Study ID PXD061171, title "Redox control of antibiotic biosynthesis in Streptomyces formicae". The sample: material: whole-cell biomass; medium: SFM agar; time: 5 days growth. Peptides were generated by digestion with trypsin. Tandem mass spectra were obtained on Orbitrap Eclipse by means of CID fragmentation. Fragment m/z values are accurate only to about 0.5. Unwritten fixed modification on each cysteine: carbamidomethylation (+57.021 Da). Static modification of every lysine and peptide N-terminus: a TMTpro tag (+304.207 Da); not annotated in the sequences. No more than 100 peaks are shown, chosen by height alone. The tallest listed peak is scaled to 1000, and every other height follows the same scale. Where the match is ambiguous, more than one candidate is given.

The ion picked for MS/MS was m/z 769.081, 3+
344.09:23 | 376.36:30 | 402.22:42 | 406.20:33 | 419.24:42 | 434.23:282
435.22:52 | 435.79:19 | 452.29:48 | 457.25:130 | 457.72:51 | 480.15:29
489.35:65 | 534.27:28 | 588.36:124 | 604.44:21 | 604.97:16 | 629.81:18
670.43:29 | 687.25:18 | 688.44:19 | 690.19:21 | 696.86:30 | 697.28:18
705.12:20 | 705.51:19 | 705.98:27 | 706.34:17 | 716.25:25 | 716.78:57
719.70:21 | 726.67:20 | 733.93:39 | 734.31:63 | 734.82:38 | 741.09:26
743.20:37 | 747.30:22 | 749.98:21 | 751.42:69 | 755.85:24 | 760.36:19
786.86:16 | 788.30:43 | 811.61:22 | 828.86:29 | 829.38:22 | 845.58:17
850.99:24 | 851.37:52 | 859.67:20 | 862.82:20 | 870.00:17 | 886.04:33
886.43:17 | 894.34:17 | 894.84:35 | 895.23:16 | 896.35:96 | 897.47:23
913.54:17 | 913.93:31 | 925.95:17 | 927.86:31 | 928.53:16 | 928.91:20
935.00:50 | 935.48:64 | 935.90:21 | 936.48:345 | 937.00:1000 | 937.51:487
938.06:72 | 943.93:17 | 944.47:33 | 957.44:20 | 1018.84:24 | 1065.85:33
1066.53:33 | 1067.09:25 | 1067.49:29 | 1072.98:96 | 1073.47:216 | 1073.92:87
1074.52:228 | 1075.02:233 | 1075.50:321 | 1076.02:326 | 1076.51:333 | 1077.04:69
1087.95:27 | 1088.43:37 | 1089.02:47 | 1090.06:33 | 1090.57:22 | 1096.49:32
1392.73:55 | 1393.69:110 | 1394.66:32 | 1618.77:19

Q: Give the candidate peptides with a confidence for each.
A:
1. EPRPEPGAASLYQSVPFR (prob. 0.99)

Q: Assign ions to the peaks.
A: 402.22 is y(3)-NH3, 406.20 is a(1), 419.24 is y(3), 434.23 is b(1), 435.22 is b(1) 13C, 457.25 is b(5)²⁺, 588.36 is y(5)-NH3, 670.43 is b(3)-NH3, 850.99 is b(13)²⁺, 896.35 is y(7), 897.47 is y(7) 13C, 936.48 is y(17)²⁺, 1096.49 is y(9), 1392.73 is y(13), 1618.77 is y(15)

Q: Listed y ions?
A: y3, y7, y9, y13, y15 and y17.

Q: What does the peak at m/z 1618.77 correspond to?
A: The peak at m/z 1618.77 is assigned to y(15), which represents the last 15 residues (PEPGAASLYQSVPFR), charge 1+.